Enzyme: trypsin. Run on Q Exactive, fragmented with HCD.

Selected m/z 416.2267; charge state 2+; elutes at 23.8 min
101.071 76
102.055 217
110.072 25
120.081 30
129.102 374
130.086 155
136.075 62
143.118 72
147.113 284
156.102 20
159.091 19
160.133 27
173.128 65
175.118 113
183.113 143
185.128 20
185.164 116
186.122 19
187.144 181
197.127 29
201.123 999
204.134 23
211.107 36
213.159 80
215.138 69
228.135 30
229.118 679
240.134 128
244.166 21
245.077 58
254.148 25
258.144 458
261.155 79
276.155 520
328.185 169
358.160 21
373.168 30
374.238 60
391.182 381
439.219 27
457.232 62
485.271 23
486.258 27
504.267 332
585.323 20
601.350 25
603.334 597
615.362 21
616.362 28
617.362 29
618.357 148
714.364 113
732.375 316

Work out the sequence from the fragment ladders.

Neutral precursor mass: 830.439 Da, from m/z 416.2267 at charge 2+.

Starting from water plus a proton (19.018), the y series reads from the C-terminus:
y1 147.113: +128.095 = K
y2 276.155: +129.042 = E
y3 391.182: +115.027 = D
y4 504.267: +113.085 = L/I
y5 603.334: +99.067 = V
y6 732.375: +129.041 = E
MH+ minus the last y ion: 99.07 = V

Reading the b ions from the N-terminus, with a proton (1.007) as the start:
b2 229.118: +228.111 = perhaps D + L/I, or E + V, or M + P (order unknown)
b3 328.185: +99.067 = V

The match is the peptide VEVLDEK. Its calculated mass is 830.439 Da. The mass differences alone cannot distinguish L from I.

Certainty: 99%
Peaks accounted for: Imm-E 102.055 | y1-H2O+ 129.102 | y1-NH3+ 130.086 | y1+ 147.113 | internal VL-CO 185.164 | a2+ 201.123 | b2-H2O+ 211.107 | internal VL 213.159 | b2+ 229.118 | internal DE 245.077 | y2-H2O+ 258.144 | y2+ 276.155 | b3+ 328.185 | internal LDE 358.160 | y3-H2O+ 373.168 | y3+ 391.182 | internal EVLD 457.232 | y4-H2O+ 486.258 | y4+ 504.267 | y5-H2O+ 585.323 | y5+ 603.334 | y6-H2O+ 714.364 | y6+ 732.375